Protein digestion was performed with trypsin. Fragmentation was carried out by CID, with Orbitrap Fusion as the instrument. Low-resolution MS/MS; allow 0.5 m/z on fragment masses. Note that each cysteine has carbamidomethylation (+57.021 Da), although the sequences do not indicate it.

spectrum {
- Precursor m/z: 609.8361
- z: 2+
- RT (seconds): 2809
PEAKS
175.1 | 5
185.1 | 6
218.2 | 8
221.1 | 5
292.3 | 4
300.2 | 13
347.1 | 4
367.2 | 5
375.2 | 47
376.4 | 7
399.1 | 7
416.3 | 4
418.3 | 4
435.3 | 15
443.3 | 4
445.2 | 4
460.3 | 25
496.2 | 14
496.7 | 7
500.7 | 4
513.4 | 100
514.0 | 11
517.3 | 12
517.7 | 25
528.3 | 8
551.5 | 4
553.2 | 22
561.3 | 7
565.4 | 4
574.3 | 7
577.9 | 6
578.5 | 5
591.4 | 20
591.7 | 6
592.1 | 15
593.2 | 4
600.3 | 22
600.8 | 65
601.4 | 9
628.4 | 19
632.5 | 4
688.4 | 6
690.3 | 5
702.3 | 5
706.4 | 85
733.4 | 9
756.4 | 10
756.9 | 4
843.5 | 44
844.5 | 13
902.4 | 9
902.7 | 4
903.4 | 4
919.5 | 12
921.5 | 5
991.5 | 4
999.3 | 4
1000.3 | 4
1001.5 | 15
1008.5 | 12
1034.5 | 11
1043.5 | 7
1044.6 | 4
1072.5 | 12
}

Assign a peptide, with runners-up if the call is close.
LPSSTTATLATR 99%

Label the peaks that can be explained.
y1+: 175.1
y3+: 347.1
y4-NH3+: 443.3
y4+: 460.3
y11++: 553.2
y5+: 561.3
prec-H2O++: 600.8
y6+: 632.5
y7+: 733.4
y9+: 921.5
y10-NH3+: 991.5
y10+: 1008.5

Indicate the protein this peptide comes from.
C-CAP/cofactor C-like domain-containing protein (AB1Y20_005819, A0AB34J0V6), residues 143 to 154.

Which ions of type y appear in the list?
y1, y3, y4, y5, y6, y7, y9, y10 and y11.

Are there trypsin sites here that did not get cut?
Missed cleavages: none.